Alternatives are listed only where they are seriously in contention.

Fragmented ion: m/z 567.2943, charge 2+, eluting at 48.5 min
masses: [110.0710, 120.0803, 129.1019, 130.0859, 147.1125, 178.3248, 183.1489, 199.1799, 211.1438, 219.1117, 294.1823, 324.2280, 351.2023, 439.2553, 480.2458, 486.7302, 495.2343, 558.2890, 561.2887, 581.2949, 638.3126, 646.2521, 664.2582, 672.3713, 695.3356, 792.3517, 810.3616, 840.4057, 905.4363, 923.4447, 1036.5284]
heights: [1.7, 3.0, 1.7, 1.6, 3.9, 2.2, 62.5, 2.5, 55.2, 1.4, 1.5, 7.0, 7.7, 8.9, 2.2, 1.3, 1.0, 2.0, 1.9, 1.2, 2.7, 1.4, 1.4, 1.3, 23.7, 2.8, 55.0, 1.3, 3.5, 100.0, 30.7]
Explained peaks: y1 +K (147.1125), y2 +F (294.1823), y3 +G (351.2023), y4 +E (480.2458), y5 +T (581.2949), y6 +G (638.3126), y7 +G (695.3356), y8 +D (810.3616), y9 +I (923.4447), y10 +L (1036.5284), b2 +PL (211.1438), b3 +I (324.2280), b4 +D (439.2553), b9 (840.4057), y1-H2O (129.1019), y1-NH3 (130.0859), y8-H2O (792.3517), y9-H2O (905.4363), a2 (183.1489), parent-H2O^2+ (558.2890), imm. F (120.0803)
Match: PLIDGGTEGFK
Confidence: firm, 99%
Modifications: none
Chemical formula: C51H80N12O17
Calculated monoisotopic mass: 1132.5764 Da
Error: -2.1 ppm
Bonds covered: 10 of 10
Precursor neutral mass: 1132.574 Da
Order taken from the database: none

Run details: Organisms in this study: Yarrowia lipolytica and Rhodotorula toruloides. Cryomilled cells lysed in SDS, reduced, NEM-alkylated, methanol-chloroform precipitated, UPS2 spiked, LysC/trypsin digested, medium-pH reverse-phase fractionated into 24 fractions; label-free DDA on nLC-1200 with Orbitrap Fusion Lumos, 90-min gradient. The sample: strain: IFO0880; material: cells; method: label-free data-dependent acquisition, Orbitrap Fusion Lumos. Proteolytic enzyme: trypsin. MS2 fragmentation method: HCD.